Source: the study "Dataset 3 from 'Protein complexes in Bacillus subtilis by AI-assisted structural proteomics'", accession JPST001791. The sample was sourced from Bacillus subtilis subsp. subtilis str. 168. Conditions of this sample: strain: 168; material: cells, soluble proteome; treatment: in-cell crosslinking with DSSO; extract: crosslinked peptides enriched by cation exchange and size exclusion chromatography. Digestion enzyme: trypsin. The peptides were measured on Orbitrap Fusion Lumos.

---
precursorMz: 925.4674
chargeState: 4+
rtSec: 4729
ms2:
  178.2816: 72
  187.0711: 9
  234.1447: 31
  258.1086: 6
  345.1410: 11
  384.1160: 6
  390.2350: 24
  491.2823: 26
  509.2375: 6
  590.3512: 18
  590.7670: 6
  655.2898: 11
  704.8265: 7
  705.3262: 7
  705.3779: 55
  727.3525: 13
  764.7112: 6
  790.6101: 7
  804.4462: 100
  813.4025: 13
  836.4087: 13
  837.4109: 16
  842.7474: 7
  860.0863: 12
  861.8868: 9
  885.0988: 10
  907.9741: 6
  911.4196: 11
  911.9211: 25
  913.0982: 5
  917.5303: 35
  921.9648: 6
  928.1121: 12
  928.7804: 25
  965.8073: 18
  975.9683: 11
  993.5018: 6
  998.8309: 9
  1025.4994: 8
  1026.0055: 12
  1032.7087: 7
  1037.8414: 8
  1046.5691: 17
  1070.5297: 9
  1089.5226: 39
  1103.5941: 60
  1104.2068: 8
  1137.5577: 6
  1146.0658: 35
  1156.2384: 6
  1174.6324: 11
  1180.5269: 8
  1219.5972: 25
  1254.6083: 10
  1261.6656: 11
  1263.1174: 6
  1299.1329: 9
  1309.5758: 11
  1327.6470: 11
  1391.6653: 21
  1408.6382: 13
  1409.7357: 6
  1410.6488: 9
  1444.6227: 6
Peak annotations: internal-DA 187.0711; y2 234.1447; internal-QE 258.1086; internal-SAGE 345.1410; y4 390.2350; y5 491.2823; b9++ 509.2375; y6 590.3512; b10++ 590.7670; b11++ 655.2898; b12++ 704.8265; b12++ iso1 705.3262; y7 705.3779; y8 804.4462; b21+++ 813.4025; b15++ 861.8868; b24+++ 885.0988; b16++ 911.4196; y9 917.5303; b25+++ 928.1121; b26+++ 965.8073; b27+++ 998.8309; y10 1046.5691; b19++ 1089.5226; y11 1103.5941; b20-NH3++ 1137.5577; b20++ 1146.0658; y12 1174.6324; b10 1180.5269; b21++ 1219.5972; b22-NH3++ 1254.6083; y13 1261.6656; b22++ 1263.1174; b11 1309.5758; b25++ 1391.6653; b12 1408.6382
Candidates, best first:
1) ELRGVEM[Oxidation]DAYEVGQEVKVEIFSAGEIVDVTGVSK: 0.99
Elemental formula: C161H260N40O57S
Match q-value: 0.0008
Source protein: Large ribosomal subunit protein uL3 (rplC, P42920)
Position in protein: 82-115
Taxon: Bacillus subtilis
Measured neutral mass: 3697.840 Da
Residues whose order the peaks leave open: E1-A9, G13-E15, K17-E19, G31-V32, S33-K34